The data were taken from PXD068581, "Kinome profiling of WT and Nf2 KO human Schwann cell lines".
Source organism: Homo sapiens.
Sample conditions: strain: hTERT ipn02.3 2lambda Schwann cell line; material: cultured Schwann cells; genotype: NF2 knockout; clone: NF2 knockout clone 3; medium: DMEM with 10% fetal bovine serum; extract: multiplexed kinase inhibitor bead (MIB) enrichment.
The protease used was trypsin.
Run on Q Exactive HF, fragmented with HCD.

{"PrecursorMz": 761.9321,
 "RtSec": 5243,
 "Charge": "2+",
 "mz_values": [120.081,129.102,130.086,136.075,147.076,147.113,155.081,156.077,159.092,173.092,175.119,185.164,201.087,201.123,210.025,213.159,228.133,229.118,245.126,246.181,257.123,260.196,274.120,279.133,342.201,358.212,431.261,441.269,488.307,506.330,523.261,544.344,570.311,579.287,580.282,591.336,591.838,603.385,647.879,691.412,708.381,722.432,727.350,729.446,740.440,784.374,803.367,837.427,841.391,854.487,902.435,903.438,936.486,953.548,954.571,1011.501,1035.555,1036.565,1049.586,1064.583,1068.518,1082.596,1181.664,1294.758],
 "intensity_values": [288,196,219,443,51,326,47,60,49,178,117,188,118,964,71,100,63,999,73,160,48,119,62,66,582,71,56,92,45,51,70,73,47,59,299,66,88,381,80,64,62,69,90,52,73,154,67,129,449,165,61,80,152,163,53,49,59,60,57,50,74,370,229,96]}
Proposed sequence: DILVEVNHPFIVK - 0.99
Mods: none; Bond coverage: 10 of 12; Order not fixed by the main ion series: D1-I2, F10-I11
Fragment annotation: {"120.081": "immonium F", "129.102": "y1-18", "130.086": "y1-17", "147.113": "y1", "185.164": "int LV-28", "201.123": "a2", "213.159": "int LV", "229.118": "b2", "245.126": "int PF", "246.181": "y2", "342.201": "b3", "358.212": "int PFI", "441.269": "b4", "506.330": "y4", "570.311": "b5", "591.336": "y10^2", "591.838": "y10^2 isotope", "603.385": "y5", "647.879": "y11^2", "740.440": "y6", "854.487": "y7", "953.548": "y8", "1064.583": "y9-18", "1082.596": "y9", "1181.664": "y10", "1294.758": "y11"}